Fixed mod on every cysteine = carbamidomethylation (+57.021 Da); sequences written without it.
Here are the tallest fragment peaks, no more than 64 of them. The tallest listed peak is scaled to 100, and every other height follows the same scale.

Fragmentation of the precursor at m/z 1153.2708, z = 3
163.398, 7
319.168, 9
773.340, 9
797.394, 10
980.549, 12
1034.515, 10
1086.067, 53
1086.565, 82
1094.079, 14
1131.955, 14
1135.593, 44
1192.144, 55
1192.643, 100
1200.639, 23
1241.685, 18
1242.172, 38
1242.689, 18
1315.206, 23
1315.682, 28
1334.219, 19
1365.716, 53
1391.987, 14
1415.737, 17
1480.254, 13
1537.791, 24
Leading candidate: LSIADEVTM(ox)VIVPDLVTAATRPDGTIDLAMWK 0.60; alternatively something else 0.40
Neutral mass: 3456.791 Da
Fragment assignments: 1034.515 y(9) | 1086.067 y(20)^2 | 1135.593 y(21)^2 | 1192.144 y(22)^2 | 1241.685 y(23)^2 | 1315.206 y(24)^2 | 1365.716 y(25)^2 | 1086.565 y(30)^3 | 1192.643 y(22)^2 isotope

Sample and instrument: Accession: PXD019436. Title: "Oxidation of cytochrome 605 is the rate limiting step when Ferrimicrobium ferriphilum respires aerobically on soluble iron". The sample derives from Ferrimicrobium acidiphilum DSM 19497. Peptides were produced with trypsin as the protease. Instrument and fragmentation method: Orbitrap Fusion, HCD.